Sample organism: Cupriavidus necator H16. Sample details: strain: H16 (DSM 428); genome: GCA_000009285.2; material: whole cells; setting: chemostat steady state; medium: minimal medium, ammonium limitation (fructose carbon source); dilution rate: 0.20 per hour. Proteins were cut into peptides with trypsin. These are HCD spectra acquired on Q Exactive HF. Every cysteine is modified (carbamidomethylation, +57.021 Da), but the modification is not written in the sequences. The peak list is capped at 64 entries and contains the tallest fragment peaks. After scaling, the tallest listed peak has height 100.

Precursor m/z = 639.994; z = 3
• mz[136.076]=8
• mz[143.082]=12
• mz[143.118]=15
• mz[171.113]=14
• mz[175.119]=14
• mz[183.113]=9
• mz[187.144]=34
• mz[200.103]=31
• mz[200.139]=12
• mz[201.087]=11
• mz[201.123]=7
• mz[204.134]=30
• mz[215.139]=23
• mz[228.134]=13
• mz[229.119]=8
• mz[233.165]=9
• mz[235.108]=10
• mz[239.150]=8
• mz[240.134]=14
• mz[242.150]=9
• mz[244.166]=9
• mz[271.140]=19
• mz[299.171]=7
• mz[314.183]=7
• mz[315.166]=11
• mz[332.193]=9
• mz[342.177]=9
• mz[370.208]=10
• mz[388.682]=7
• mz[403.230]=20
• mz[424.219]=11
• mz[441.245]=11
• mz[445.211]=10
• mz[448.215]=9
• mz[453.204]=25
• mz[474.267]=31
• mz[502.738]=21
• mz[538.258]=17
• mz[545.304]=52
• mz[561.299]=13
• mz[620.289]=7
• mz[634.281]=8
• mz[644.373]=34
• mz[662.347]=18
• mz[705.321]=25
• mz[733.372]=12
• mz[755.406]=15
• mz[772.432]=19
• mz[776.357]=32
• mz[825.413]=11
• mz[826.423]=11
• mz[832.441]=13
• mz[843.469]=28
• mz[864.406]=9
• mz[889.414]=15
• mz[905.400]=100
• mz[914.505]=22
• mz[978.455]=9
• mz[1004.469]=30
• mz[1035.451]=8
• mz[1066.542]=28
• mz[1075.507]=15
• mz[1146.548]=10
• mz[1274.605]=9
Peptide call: KQDDFAAEVAAQVAAAQKG - near certain, 99%
Elemental formula: C82H132N24O29
Monoisotopic mass: 1916.9592 Da
Backbone bonds with an ion: 13 of 18
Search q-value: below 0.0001
Taxon: Cupriavidus necator
Measured neutral mass: 1916.960 Da
Residues the ladder does not order: K1-F5, K18-G19
Peak annotations:
143.082,internal AA
143.118,internal VA-CO
171.113,internal VA
200.103,internal AQ
200.139,internal QV-CO
201.087,internal AE
201.123,internal EV-CO
204.134,y2
228.134,internal QV
229.119,internal EV
235.108,b4-H2O++
239.150,b2-H2O
240.134,b2-NH3
242.150,internal VAA
271.140,internal AAQ
299.171,internal AQV
314.183,y3-H2O
315.166,y3-NH3
332.193,y3
342.177,internal AAAQ
370.208,internal VAAQ
388.682,b7++
403.230,y4
453.204,b8++
474.267,y5
502.738,b9++
538.258,b10++
545.304,y6
634.281,b5
644.373,y7
705.321,b6
755.406,y8-NH3
772.432,y8
776.357,b7
843.469,y9
905.400,b8
914.505,y10
1004.469,b9
1075.507,b10
1146.548,b11
1274.605,b12
Likely co-fragmented peptide: TLSFVLDAGETK (2+, m/z 640.84): b2 215.139, y6 620.289, y7 733.372, y8 832.441, y10 1066.542